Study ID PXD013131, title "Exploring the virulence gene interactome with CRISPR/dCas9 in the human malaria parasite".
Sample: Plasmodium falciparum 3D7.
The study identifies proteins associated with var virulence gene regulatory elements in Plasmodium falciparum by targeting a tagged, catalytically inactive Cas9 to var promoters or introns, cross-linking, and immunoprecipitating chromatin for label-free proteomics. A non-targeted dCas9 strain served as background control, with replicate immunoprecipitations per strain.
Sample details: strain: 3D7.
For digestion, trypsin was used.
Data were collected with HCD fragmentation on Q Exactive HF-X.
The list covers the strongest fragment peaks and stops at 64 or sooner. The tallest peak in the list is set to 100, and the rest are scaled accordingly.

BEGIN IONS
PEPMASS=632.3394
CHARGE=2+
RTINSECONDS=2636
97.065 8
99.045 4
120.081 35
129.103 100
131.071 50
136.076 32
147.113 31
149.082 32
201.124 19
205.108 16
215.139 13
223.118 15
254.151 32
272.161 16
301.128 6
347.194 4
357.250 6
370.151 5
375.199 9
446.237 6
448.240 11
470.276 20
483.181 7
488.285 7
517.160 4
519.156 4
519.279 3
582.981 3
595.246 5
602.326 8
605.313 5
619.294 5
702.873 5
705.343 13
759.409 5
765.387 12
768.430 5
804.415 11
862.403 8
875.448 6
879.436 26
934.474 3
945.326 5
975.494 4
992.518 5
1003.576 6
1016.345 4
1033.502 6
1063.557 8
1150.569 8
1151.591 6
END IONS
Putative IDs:
- ISAINYNLNNK (firm, 99%)
PTMs: none
Molecular formula: C55H90N16O18
Precursor mass error: +1.9 ppm
Backbone bonds with an ion: 8 of 10
Taxon: Plasmodium falciparum
Stretches of unproven order: I1-S2
Peak annotations: {"147.113": "y1", "375.199": "y3", "488.285": "y4", "602.326": "y5", "765.387": "y6", "879.436": "y7", "992.518": "y8", "1063.557": "y9", "201.124": "b2", "272.161": "b3", "129.103": "y1-H2O", "470.276": "y4-H2O", "862.403": "y7-NH3", "975.494": "y8-NH3", "254.151": "b3-H2O", "136.076": "imm(Y)"}